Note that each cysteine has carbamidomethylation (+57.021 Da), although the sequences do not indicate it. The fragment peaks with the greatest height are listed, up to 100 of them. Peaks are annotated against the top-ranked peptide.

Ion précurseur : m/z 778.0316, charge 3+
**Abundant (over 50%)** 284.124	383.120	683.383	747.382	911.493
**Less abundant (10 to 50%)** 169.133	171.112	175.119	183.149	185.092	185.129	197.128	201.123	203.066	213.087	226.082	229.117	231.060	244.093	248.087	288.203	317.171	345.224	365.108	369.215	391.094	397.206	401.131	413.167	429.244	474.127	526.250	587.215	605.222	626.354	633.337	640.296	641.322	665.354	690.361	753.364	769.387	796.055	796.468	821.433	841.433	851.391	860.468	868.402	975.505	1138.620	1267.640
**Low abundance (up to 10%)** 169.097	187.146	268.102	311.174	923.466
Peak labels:
175.119 → y1
288.203 → y2
633.337 → y5
317.171 → y5(2+)
690.361 → y6
747.382 → y7
860.468 → y8
975.505 → y9
231.060 → b2
391.094 → b3
605.222 → b5
683.383 → y7-CH4SO
796.468 → y8-CH4SO
911.493 → y9-CH4SO
1138.620 → y11-CH4SO
474.127 → b4-H2O
587.215 → b5-H2O
203.066 → a2
284.124 → int(PDA)
397.206 → int(LPDA)
526.250 → int(PDAIE)
640.296 → int(PDAIEN)
Best hit: DDCTLPDAIENIDIGGPTM[Oxidation]LR
Estimated confidence: very strong
Other candidates: none found
Molecular formula: C96H158N26O37S2
Cleavages seen: 10 of 20
Precursor neutral mass: 2331.073 Da
Stretches of unproven order: T4-L5, P6-I12, P17-M19

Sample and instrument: In terms of species, the sample is from Cupriavidus metallidurans CH34. Recorded for this sample: medium: Tris-buffered mineral salt medium with sodium gluconate. Peptides were produced with trypsin as the protease. Fragmentation was carried out by HCD, with Orbitrap Exploris 480 as the instrument.